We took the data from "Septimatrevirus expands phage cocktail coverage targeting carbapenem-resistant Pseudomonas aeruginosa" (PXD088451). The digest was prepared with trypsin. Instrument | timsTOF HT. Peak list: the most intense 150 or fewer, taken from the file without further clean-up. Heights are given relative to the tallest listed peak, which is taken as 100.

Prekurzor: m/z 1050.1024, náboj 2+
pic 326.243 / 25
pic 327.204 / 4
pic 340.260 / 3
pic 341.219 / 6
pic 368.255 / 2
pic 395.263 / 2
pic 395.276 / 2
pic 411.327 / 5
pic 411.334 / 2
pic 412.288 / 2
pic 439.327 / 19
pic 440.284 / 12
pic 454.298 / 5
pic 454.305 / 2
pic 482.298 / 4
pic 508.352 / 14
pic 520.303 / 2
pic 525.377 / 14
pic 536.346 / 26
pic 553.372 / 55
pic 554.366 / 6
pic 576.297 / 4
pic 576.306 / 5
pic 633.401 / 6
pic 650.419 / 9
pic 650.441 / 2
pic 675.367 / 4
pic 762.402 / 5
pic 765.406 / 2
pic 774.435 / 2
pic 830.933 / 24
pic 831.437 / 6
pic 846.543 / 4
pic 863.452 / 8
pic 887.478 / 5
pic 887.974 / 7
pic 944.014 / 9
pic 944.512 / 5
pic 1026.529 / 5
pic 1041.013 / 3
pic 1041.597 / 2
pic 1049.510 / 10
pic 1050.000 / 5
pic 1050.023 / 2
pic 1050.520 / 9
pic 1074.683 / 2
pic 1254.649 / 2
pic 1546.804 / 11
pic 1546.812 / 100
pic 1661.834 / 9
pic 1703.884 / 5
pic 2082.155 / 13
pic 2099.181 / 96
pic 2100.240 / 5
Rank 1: VLLLNPPVNLYTSVSNLDK
Conf.: probable
Other possibilities: none in contention
Elemental formula: C96H159N23O29
Precursor error: +10.9 ppm
Intensity explained: 76%
Bond coverage: 11 of 18
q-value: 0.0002
Stretches of unproven order: V1-L2, P7-V8, N9-L10, S15-K19
Fragment annotation: 576.297 = y5; 675.367 = y6; 762.402 = y7; 863.452 = y8; 1026.529 = y9; 1546.812 = y14; 830.933 = y15++; 887.478 = y16++; 944.014 = y17++; 326.243 = b3; 439.327 = b4; 553.372 = b5; 650.419 = b6; 846.543 = b8; 765.406 = y14-NH3++; 536.346 = b5-NH3; 633.401 = b6-NH3; 411.334 = a4; 525.377 = a5; 1041.597 = parent-NH3++; 2099.181 = parent; 327.204 = int. VNL; 340.260 = int. LLL; 341.219 = int. LLN; 454.305 = int. LLLN; 831.437 = y15++ isotope; 887.974 = y16++ isotope; 944.512 = y17++ isotope